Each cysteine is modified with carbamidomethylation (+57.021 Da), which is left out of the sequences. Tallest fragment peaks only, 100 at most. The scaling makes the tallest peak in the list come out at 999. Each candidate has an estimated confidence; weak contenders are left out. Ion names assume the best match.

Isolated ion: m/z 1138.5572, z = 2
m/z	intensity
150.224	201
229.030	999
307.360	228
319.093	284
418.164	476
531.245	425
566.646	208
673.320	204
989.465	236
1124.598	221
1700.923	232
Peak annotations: b2 +(ac)-M(ox)E 319.093 | b3 +V 418.164 | b4 +L 531.245 | b6 +AA 673.320
Proposed peptide: (ac)-M(ox)EVLAAETTSQQERLQAIAE, probability 60%; else another sequence or form, probability 40%
Precursor neutral mass: 2275.100 Da

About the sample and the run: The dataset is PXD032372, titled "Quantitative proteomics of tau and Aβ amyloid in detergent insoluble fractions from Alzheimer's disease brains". This one is from Homo sapiens. Proteins were digested with Lys-N. MS instrument: Orbitrap Eclipse | fragmentation: HCD.